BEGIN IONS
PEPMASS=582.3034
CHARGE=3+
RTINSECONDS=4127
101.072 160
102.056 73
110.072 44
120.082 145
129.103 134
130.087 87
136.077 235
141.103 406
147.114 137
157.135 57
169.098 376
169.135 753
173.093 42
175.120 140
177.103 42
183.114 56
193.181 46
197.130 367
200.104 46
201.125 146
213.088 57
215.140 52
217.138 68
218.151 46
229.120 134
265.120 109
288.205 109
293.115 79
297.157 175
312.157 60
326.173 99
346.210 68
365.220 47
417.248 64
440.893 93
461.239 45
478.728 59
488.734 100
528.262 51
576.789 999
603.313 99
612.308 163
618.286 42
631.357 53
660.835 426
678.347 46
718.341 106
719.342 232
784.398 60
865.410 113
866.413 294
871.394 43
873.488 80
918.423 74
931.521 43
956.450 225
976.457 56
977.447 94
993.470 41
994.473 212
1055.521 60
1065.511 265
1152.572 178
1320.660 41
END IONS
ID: IDPVPAPVGDSHVDGAAK (confidence 99%)
Chemical formula: C76H121N21O26; Theoretical neutral mass: 1743.8792 Da; Error: +5.3 ppm; Bonds covered: 12 of 17; Taxon: Homo sapiens
Fragment matches: 110.072: imm. H; 129.103: y1-H2O; 130.087: y1-NH3; 147.114: y1; 200.104: internal GAA; 201.125: a2; 218.151: y2; 229.120: b2; 312.157: internal DPV; 326.173: b3; 346.210: y4; 365.220: internal PVPA; 461.239: y5; 478.728: y10²⁺; 528.262: y11²⁺; 576.789: y12²⁺; 612.308: y13²⁺; 660.835: y14²⁺; 784.398: y8; 956.450: y10; 1055.521: y11; 1152.572: y12; 1320.660: y14

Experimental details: This sample is of Homo sapiens origin. Saliva proteomes were collected with cotton swabs from healthy donors at waking and after breakfast and tooth brushing. Single-run and basic reversed-phase fractionated measurements quantify human and bacterial proteins. The design supports comparing the waking state with the post-prandial state. The sample: material: saliva; clinical group: healthy; fraction: 1. The fragments were produced by HCD.